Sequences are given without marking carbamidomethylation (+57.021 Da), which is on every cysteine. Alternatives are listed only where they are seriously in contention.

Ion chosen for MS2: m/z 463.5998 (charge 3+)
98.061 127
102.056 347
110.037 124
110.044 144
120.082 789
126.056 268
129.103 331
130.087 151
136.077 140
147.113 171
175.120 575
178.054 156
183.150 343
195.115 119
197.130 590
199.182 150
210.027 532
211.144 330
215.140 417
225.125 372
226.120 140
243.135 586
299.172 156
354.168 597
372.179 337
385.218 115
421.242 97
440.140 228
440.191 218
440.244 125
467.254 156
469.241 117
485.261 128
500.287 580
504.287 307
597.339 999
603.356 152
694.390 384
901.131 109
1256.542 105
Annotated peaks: 147.113 = y1; 500.287 = y4; 597.339 = y5; 299.172 = y5++; 694.390 = y6; 243.135 = b2; 372.179 = b3; 485.261 = b4; 129.103 = y1-H2O; 130.087 = y1-NH3; 385.218 = y3-H2O; 225.125 = b2-H2O; 354.168 = b3-H2O; 467.254 = b4-H2O; 102.056 = a1; 215.140 = a2; 183.150 = internal-LP-CO; 195.115 = internal-PP; 211.144 = internal-LP; 226.120 = internal-PQ
First choice: ELELLPPPPQQK
Est. probability: 99%
Monoisotopic mass: 1387.7711 Da
Error: +4.6 ppm
Explained intensity: 57%
Backbone bonds with an ion: 7 of 11

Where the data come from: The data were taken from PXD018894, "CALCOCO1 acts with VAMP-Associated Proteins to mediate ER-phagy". Biological source: Homo sapiens. GFP immunoprecipitation (µMACS), SDS-PAGE, in-gel reduction, alkylation and trypsin digestion, C18 tip cleanup; EASY-nLC1000 with 50 cm C18 EASY-Spray column, 50 min gradient; Q Exactive, data-dependent Top10. Conditions of this sample: strain: Flp-In T-REx HEK293; material: cell lysate; genotype: stable expression of EGFP-CALCOCO1; treatment: bait: EGFP-CALCOCO1; extract: GFP immunoprecipitate. Digestion was done with trypsin. Instrument and fragmentation method: Q Exactive, HCD.